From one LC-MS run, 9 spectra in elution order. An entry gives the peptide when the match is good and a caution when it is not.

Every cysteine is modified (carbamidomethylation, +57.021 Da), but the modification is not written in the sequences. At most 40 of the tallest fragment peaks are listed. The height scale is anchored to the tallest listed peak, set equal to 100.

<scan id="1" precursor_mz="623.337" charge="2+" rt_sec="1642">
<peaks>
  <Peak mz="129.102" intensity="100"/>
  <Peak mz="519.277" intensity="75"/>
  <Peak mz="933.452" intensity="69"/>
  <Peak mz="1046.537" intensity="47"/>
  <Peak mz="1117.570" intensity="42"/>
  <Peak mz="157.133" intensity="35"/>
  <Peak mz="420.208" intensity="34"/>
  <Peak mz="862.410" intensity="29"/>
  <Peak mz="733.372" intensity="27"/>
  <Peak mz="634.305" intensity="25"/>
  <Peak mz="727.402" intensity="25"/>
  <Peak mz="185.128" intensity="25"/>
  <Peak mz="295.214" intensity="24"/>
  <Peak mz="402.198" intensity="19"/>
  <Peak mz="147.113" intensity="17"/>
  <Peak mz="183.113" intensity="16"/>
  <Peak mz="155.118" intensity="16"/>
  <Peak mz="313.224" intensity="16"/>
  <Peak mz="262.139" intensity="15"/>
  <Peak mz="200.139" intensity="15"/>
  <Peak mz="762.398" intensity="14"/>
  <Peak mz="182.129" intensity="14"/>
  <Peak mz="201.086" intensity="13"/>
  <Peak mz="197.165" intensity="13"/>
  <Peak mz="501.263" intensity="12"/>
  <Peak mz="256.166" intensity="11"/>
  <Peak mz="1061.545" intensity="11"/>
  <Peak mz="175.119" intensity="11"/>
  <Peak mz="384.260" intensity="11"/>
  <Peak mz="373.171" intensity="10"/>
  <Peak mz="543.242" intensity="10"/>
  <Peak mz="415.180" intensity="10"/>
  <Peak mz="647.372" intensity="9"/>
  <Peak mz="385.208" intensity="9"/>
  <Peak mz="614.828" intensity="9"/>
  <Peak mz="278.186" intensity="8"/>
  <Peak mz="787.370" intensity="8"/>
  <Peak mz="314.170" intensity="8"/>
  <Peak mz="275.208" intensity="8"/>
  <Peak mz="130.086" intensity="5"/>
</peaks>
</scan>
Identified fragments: 129.102 (y_1-H2O+); 130.086 (y_1-NH3+); 147.113 (y_1+); 157.133 (int AI-CO); 182.129 (b_2-H2O+); 183.113 (b_2-NH3+); 185.128 (int AI); 200.139 (b_2+); 201.086 (int AE); 256.166 (int AIA); 262.139 (y_2+); 295.214 (b_3-H2O+); 313.224 (b_3+); 314.170 (int IAE); 373.171 (int DVGT); 384.260 (b_4+); 385.208 (int AIAE); 402.198 (y_4-H2O+); 415.180 (int AEVD); 420.208 (y_4+); 501.263 (y_5-H2O+); 519.277 (y_5+); 614.828 (parent-NH3++); 634.305 (y_6+); 727.402 (b_7+); 733.372 (y_7+); 862.410 (y_8+); 933.452 (y_9+); 1046.537 (y_10+); 1117.570 (y_11+)
Proposed peptides:
* KAIAEVDVGTDK 99%

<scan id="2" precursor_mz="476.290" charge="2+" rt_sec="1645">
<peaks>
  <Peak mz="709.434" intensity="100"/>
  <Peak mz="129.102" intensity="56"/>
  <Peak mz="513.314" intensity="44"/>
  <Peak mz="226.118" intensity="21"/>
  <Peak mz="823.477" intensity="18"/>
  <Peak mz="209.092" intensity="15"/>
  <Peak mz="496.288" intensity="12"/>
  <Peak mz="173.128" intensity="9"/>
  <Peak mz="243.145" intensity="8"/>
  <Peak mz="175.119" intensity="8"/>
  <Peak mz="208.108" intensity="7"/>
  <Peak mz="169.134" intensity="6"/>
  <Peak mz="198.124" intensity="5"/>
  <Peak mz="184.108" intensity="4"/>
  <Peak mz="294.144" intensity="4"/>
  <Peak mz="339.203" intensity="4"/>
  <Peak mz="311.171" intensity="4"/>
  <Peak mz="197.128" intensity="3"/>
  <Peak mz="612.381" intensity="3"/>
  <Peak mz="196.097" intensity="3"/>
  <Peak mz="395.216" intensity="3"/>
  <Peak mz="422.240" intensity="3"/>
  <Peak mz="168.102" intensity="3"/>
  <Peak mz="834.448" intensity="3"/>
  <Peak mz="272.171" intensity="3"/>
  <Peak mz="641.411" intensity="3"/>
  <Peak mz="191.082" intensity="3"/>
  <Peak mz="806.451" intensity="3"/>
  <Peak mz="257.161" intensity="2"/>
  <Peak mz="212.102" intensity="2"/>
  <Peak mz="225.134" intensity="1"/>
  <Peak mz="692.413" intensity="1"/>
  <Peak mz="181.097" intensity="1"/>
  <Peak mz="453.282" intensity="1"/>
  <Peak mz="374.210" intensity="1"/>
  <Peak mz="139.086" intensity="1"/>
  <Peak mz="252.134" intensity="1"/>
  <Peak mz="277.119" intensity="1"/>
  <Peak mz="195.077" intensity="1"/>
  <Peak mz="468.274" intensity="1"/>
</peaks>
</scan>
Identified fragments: 169.134 (int PV-CO); 175.119 (y_1+); 184.108 (int NP-CO); 197.128 (int PV); 212.102 (int NP); 225.134 (b_2-H2O+); 226.118 (b_2-NH3+); 243.145 (b_2+); 257.161 (y_4++); 311.171 (int NPV); 339.203 (int PQL); 422.240 (b_4-NH3+); 496.288 (y_4-NH3+); 513.314 (y_4+); 612.381 (y_5+); 692.413 (y_6-NH3+); 709.434 (y_6+); 806.451 (y_7-NH3+); 823.477 (y_7+)
Proposed peptides:
* KNPVPQLR 99%

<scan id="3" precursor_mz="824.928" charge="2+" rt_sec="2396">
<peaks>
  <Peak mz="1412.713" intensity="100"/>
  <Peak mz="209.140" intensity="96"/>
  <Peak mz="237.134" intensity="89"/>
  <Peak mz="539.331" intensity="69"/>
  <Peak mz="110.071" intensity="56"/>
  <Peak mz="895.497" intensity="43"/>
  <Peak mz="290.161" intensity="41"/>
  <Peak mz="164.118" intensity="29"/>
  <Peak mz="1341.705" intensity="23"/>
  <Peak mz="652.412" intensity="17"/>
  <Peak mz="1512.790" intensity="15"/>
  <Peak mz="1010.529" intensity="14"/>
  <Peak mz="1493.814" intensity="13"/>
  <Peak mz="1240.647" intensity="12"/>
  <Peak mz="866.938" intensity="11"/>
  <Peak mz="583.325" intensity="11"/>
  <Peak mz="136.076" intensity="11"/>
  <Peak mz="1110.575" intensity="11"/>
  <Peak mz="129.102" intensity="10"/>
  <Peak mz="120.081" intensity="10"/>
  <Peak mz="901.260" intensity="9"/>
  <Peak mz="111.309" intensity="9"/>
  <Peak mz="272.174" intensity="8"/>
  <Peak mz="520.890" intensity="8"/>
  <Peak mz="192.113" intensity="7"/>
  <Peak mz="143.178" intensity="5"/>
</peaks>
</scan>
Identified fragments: 110.071 (imm H); 209.140 (a_2+); 237.134 (b_2+); 272.174 (y_2+); 290.161 (b_3-H2O+); 539.331 (y_5+); 652.412 (y_6+); 895.497 (y_8+); 1010.529 (y_9+); 1240.647 (y_11+); 1341.705 (y_12+); 1412.713 (y_13+)
Proposed peptides:
* HVATMVDNELPGLPR 99%

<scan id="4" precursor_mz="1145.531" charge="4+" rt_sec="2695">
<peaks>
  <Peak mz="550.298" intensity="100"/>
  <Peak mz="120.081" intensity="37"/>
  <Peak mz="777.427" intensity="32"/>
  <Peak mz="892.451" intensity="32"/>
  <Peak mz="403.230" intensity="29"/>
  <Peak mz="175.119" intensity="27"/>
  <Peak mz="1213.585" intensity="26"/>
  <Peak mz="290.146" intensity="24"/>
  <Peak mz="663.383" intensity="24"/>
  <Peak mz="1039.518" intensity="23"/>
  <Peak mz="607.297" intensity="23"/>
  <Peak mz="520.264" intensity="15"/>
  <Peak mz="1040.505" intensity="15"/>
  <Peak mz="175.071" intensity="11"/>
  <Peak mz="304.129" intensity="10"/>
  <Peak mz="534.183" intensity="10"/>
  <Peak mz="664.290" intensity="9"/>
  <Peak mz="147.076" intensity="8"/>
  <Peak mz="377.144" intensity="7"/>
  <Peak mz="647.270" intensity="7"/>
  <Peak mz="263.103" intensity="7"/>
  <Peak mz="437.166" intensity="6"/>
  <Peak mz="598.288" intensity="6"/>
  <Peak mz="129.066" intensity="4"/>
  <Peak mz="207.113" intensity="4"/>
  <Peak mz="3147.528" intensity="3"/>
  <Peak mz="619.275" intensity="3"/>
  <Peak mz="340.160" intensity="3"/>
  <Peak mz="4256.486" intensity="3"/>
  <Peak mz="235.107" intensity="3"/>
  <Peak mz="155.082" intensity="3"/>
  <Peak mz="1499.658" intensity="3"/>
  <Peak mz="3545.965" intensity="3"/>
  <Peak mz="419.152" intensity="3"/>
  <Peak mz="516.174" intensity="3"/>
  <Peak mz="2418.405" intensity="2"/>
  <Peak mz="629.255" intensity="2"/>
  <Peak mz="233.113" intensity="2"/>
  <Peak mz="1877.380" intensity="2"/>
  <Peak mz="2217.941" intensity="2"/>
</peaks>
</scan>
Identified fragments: 120.081 (imm F); 147.076 (int SS-CO); 175.071 (int SS); 175.119 (y_1+); 207.113 (int SF-CO); 235.107 (int SF); 263.103 (int FD); 290.146 (y_2+); 377.144 (int FDN); 403.230 (y_3+); 437.166 (int SSFD); 520.264 (y_8++); 550.298 (y_4+); 598.288 (y_10-H2O++); 607.297 (y_10++); 663.383 (y_5+); 777.427 (y_6+); 892.451 (y_7+); 1039.518 (y_8+); 1213.585 (y_10+); 1499.658 (y_13-NH3+)
Proposed peptides:
* (+42.01)-SSNRDRVPPSSEASEHHPRHRVSSQAEDTSSSFDNLFIDR 60%

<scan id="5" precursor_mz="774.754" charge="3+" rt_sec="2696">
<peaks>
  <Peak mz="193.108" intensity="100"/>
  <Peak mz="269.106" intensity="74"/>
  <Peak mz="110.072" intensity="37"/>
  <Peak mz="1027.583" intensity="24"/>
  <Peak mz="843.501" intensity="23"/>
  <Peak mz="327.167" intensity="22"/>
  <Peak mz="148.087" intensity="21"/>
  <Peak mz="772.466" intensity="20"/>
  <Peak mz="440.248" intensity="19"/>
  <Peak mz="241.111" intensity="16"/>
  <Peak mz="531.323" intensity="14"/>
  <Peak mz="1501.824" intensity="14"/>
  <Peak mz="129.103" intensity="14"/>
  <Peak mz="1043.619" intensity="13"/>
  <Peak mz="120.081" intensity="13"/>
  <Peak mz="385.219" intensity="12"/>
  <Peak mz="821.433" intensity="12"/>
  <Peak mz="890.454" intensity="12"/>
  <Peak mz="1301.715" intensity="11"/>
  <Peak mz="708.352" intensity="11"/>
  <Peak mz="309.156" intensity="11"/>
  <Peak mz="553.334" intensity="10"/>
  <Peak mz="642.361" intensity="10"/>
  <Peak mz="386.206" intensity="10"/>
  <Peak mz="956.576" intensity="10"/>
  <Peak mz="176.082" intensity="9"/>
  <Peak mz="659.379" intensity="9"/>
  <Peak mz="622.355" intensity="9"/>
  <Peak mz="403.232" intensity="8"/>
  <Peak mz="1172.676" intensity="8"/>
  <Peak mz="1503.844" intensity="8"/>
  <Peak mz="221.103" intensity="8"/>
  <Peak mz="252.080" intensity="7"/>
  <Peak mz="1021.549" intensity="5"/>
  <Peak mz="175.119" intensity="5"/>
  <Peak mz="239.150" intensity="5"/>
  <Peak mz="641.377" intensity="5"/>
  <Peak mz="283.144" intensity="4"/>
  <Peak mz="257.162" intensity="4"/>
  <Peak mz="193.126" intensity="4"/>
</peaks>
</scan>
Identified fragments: 110.072 (imm H); 129.103 (y_1-H2O+); 241.111 (a_2+); 257.162 (y_2-H2O+); 269.106 (b_2+); 309.156 (int PTQ-H2O); 327.167 (int PTQ); 385.219 (y_3-H2O+); 386.206 (y_3-NH3+); 403.232 (y_3+); 440.248 (int PTQL); 531.323 (y_4+); 553.334 (int PTQLL); 642.361 (y_5-NH3+); 659.379 (y_5+); 708.352 (b_6+); 772.466 (y_6+); 821.433 (b_7+); 843.501 (y_7+); 890.454 (b_8-H2O+); 956.576 (y_8+); 1021.549 (b_9+); 1027.583 (y_18++); 1043.619 (y_9+); 1172.676 (y_10+); 1301.715 (y_11+); 1501.824 (y_13+)
Proposed peptides:
* HMPTQLLSIEESLALQKQQK 99%

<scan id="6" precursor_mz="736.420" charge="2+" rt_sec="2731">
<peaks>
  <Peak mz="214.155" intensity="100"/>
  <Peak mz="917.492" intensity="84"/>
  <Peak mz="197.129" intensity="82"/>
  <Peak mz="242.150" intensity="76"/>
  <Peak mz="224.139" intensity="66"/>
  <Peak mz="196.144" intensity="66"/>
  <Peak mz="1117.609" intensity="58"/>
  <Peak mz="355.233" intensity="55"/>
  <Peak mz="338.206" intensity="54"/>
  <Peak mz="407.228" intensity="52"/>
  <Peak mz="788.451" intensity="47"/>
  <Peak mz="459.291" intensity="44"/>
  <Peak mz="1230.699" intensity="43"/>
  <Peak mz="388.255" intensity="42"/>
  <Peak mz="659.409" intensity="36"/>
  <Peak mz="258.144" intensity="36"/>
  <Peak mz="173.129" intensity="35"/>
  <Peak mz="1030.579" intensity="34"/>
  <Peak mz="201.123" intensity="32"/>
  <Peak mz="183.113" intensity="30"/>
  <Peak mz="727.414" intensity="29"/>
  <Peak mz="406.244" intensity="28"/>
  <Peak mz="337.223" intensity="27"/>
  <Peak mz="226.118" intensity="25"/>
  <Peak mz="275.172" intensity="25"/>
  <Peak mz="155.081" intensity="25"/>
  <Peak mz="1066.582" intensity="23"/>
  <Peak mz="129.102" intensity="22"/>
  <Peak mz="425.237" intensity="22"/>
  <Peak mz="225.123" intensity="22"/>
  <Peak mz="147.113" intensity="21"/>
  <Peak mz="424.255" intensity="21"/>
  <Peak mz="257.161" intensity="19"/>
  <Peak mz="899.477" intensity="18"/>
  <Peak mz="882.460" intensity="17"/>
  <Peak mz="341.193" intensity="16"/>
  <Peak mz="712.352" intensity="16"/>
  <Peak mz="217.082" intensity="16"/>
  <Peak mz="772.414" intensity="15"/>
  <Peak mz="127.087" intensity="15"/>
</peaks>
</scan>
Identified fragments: 129.102 (y_1-H2O+); 147.113 (y_1+); 173.129 (int LS-CO); 183.113 (int LS-H2O); 201.123 (int LS); 214.155 (a_2+); 217.082 (int ES); 224.139 (b_2-H2O+); 225.123 (b_2-NH3+); 242.150 (b_2+); 257.161 (y_2-H2O+); 258.144 (y_2-NH3+); 275.172 (y_2+); 337.223 (b_3-H2O+); 338.206 (b_3-NH3+); 355.233 (b_3+); 388.255 (y_3+); 424.255 (b_4-H2O+); 425.237 (b_4-NH3+); 459.291 (y_4+); 659.409 (y_6+); 727.414 (parent-H2O++); 788.451 (y_7+); 882.460 (b_8-H2O+); 899.477 (y_8-H2O+); 917.492 (y_8+); 1030.579 (y_9+); 1066.582 (b_10-H2O+); 1117.609 (y_10+); 1230.699 (y_11+)
Proposed peptides:
* QLLSIEESLALQK 99%

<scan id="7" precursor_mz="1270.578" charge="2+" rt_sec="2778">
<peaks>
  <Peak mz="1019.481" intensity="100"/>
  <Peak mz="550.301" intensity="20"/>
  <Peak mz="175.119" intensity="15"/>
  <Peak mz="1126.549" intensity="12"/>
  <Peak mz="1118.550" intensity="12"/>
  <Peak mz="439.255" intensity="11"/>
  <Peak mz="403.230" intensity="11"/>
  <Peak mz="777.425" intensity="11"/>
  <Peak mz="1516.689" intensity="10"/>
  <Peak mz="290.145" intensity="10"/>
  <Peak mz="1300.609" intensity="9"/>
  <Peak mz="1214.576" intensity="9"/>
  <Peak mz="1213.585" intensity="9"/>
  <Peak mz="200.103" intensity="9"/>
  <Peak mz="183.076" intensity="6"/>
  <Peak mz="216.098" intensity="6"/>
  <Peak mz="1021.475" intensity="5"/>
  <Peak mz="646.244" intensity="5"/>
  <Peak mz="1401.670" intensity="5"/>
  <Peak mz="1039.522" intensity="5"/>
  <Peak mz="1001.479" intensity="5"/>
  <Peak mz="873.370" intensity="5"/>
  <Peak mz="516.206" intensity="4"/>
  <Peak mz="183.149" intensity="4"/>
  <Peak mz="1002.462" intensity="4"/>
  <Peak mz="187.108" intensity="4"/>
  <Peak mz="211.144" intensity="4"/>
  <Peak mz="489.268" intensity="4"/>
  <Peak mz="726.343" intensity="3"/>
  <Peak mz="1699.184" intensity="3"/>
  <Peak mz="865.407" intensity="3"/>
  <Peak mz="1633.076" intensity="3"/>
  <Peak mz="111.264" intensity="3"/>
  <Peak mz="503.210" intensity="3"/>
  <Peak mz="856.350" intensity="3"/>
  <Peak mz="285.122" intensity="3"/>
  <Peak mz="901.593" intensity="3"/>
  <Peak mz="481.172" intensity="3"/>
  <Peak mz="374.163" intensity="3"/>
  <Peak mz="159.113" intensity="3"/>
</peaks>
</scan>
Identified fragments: 175.119 (y_1+); 290.145 (y_2+); 403.230 (y_3+); 489.268 (int LFID); 550.301 (y_4+); 777.425 (y_6+); 873.370 (b_16-H2O++); 1039.522 (y_8+); 1126.549 (y_9+); 1213.585 (y_10+); 1300.609 (y_11+); 1401.670 (y_12+); 1516.689 (y_13+)
Proposed peptides:
* QHRVSSQ(+0.98)AEDTSSSFDNLFIDR 40%
* Q(+0.98)HRVSSQAEDTSSSFDNLFIDR 30%
* QHRVSSQAEDTSSSFDNLFIDR via the M+1 peak 15%

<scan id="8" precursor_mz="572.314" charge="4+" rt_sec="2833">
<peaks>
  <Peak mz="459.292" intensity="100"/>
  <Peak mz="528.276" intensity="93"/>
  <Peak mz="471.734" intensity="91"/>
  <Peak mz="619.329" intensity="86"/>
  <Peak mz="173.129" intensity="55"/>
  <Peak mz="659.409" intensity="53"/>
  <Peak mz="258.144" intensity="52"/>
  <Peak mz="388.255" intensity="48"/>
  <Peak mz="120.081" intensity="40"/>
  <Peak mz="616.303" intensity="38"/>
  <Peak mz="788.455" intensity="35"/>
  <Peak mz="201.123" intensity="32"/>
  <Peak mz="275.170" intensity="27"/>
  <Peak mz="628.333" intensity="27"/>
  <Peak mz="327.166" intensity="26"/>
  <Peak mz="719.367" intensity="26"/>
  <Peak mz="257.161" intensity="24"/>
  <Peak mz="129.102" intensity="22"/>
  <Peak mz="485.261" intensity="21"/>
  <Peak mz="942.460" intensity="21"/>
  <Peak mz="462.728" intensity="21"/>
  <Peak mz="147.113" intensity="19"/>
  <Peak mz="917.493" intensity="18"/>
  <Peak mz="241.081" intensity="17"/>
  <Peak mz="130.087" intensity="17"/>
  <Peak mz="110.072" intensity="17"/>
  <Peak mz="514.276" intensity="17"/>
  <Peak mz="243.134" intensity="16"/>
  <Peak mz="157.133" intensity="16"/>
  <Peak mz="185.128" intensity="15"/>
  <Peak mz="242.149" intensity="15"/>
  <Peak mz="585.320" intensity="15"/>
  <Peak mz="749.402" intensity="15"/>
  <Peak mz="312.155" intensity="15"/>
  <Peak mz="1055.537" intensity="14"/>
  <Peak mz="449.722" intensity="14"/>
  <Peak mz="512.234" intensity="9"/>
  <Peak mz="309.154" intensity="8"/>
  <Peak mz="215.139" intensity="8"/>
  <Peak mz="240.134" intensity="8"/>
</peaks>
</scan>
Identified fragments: 110.072 (imm H); 129.102 (y_1-H2O+); 130.087 (y_1-NH3+); 147.113 (y_1+); 157.133 (int LA-CO); 173.129 (int LS-CO); 185.128 (int LA); 201.123 (int LS); 242.149 (int QL); 243.134 (b_4++); 257.161 (y_2-H2O+); 258.144 (y_2-NH3+); 275.170 (y_2+); 309.154 (int PTQ-H2O); 327.166 (int PTQ); 388.255 (y_3+); 459.292 (y_4+); 462.728 (b_8-H2O++); 471.734 (b_8++); 485.261 (b_4+); 528.276 (b_9++); 616.303 (b_5+); 619.329 (b_11-H2O++); 628.333 (b_11++); 659.409 (y_6+); 749.402 (b_13++); 788.455 (y_7+); 917.493 (y_8+); 942.460 (b_8+); 1055.537 (b_9+)
Proposed peptides:
* PLHHMPTQLLSIEESLALQK via the M+1 peak 90%

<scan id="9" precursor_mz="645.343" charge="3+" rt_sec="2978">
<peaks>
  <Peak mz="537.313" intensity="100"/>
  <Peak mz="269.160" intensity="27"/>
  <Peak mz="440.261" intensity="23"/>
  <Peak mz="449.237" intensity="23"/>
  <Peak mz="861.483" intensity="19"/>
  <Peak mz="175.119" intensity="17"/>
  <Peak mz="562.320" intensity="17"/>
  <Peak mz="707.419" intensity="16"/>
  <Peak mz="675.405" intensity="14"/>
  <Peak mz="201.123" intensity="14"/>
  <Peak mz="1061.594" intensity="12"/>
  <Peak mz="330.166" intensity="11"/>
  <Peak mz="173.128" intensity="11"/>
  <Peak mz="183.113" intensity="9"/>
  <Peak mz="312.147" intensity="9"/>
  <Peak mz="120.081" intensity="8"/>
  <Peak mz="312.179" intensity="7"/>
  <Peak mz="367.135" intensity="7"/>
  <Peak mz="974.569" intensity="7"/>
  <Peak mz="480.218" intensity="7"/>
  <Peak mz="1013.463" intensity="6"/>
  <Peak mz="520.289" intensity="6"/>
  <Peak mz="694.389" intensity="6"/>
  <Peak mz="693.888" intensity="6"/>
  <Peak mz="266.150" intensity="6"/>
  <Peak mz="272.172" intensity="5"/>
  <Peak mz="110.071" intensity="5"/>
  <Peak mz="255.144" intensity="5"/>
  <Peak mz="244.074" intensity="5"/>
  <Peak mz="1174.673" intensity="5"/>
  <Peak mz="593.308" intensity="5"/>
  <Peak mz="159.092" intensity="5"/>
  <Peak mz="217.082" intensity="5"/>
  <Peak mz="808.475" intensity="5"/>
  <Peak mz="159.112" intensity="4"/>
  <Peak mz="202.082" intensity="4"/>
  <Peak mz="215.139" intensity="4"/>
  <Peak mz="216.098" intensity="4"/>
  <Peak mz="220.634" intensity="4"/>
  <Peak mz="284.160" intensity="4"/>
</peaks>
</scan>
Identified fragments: 110.071 (imm H); 159.092 (imm W); 175.119 (y_1+); 217.082 (b_2+); 312.179 (y_2+); 449.237 (y_3+); 562.320 (y_4+); 675.405 (y_5+); 693.888 (y_11-NH3++); 694.389 (y_11-NH3++ M+1); 861.483 (y_6+); 974.569 (y_7+); 1061.594 (y_8+); 1174.673 (y_9+)
Proposed peptides:
* SQ(+0.98)QSVQTLSLWLIHHR 40%
* SQQSVQ(+0.98)TLSLWLIHHR 30%
* SQQ(+0.98)SVQTLSLWLIHHR 25%
Likely also present: DNHLLGTFDLTGIPPAPR/3 at m/z 645.34, with 272.172 (y_2+); 367.135 (b_3+); 440.261 (y_4+); 480.218 (b_4+); 537.313 (y_5+); 707.419 (y_7+); 1013.463 (b_9+)

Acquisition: Material from Homo sapiens was analysed. The data were collected using HCD fragmentation.